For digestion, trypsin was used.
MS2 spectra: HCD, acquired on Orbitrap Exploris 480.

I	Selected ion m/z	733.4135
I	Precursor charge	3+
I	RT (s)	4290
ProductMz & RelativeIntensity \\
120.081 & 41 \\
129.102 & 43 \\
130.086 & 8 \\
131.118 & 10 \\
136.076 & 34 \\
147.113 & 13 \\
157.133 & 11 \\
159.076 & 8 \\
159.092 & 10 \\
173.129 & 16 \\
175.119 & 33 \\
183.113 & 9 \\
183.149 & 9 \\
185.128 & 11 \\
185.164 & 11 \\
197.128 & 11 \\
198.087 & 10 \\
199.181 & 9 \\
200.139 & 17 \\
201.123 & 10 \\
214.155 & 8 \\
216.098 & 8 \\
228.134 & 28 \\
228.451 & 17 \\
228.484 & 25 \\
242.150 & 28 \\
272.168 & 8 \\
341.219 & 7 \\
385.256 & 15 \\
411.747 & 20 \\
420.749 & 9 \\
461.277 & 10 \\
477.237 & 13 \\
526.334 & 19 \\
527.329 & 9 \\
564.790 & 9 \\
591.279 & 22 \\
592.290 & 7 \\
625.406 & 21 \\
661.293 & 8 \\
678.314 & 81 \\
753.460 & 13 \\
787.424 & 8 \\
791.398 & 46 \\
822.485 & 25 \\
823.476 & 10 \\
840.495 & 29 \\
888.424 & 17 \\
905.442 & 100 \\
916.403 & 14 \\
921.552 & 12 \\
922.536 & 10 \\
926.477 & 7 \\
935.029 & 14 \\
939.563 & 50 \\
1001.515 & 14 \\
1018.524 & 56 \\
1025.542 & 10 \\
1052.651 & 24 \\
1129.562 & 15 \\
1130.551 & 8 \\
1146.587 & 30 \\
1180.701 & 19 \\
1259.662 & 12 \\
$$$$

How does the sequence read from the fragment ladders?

The uncharged mass of the precursor at m/z 733.4135 (3+) is 2197.219 Da.

The y series goes from the C-terminus, and its starting value is water plus a proton (19.018):
y1 175.119: +156.101 = R
y? 477.237: +302.118 = a gap (residues unknown)
y? 591.279: +114.042 = N
y? 678.314: +87.035 = S
y? 791.398: +113.084 = L/I
y? 905.442: +114.044 = N
y? 1018.524: +113.082 = L/I
y? 1146.587: +128.063 = Q
y? 1259.662: +113.075 = L/I
Mass difference, last y ion to MH+: 938.56 = a gap (residues unknown)

Series: b; read from: N-terminus; start: a proton (1.007):
b2 200.139: +199.132 = perhaps A + K (order unknown)
b? 526.334: +326.195 = a gap (residues unknown)
b? 625.406: +99.072 = V
b? 753.460: +128.054 = Q
b? 840.495: +87.035 = S
b? 939.563: +99.068 = V
b? 1052.651: +113.088 = L/I
b? 1180.701: +128.050 = Q

Combined: [gap 199.132][gap 326.195]VQSVLQLNLSN[gap 302.118]R. These steps give only the mass of each gap. Mass does not tell L from I, so L stands for either.

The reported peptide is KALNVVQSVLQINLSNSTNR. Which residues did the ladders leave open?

199.132 Da is KA, whose residues add up to 199.132.
326.195 Da is LNV, whose residues add up to 326.195.
302.118 Da is STN, whose residues add up to 302.123.
Peptide mass: 2197.218 Da (calculated).

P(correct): 0.99
Peak labels:
157.133 int AL-CO
173.129 int LS-CO
175.119 y1
183.113 b2-NH3
185.128 int AL
198.087 int QS-H2O
200.139 b2
201.123 int LS
214.155 int LQ-CO
216.098 int QS
228.134 int LN
242.150 int LQ
341.219 int VLQ
411.747 b8-H2O 2+
420.749 b8 2+
461.277 b9-H2O 2+
477.237 y4
526.334 b5
564.790 y10-H2O 2+
591.279 y5
625.406 b6
661.293 y6-NH3
678.314 y6
753.460 b7
787.424 y14 2+
791.398 y7
822.485 b8-H2O
823.476 b8-NH3
840.495 b8
888.424 y8-NH3
905.442 y8
921.552 b9-H2O
922.536 b9-NH3
939.563 b9
1018.524 y9
1052.651 b10
1129.562 y10-NH3
1146.587 y10
1180.701 b11
1259.662 y11